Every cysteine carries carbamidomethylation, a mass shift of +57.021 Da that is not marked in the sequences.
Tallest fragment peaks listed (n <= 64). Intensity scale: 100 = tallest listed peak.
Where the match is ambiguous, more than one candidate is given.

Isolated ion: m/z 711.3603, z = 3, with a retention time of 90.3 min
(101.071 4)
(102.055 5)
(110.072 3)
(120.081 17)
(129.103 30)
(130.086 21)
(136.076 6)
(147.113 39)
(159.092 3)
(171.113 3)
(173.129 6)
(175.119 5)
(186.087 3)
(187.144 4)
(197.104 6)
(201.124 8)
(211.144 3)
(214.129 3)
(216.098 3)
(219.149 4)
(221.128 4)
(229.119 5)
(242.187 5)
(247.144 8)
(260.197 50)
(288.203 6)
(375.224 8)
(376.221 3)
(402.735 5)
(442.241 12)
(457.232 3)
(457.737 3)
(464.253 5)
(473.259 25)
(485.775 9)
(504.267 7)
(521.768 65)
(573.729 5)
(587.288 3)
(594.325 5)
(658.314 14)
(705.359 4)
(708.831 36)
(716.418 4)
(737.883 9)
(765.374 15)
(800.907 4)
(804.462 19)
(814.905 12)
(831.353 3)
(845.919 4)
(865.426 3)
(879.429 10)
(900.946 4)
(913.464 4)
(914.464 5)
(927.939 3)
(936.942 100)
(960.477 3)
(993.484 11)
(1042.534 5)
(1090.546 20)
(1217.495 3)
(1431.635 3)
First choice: GRLDSELRN[+0.9840]MQDLVEDLK - secure, 99%
Matched intensity: 74%; Measured neutral mass: 2131.059 Da; Residues the ladder does not order: G1-R2, L3-D4, S5-E6, L7-R8, Q11-D12
Fragment matches: 147.113 y1 | 260.197 y2 | 375.224 y3 | 504.267 y4 | 716.418 y6 | 1090.546 y9 | 737.883 y12^2 | 845.919 y14^2 | 214.129 b2 | 442.241 b4 | 658.314 b6 | 464.253 b8^2 | 1042.534 b9 | 521.768 b9^2 | 587.288 b10^2 | 708.831 b12^2 | 765.374 b13^2 | 814.905 b14^2 | 879.429 b15^2 | 936.942 b16^2 | 993.484 b17^2 | 129.103 y1-H2O | 130.086 y1-NH3 | 242.187 y2-H2O | 197.104 b2-NH3 | 927.939 b16-H2O^2 | 705.359 p-H2O^3 | 201.124 internal-LD-CO | 229.119 internal-LD | 457.232 internal-DLVE | 101.071 imm(Q) | 102.055 imm(E)

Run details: The analysed material came from Homo sapiens. Conditions of this sample: material: saliva; clinical group: healthy; fraction: 1. The digestion used trypsin. Tandem mass spectra were obtained by HCD.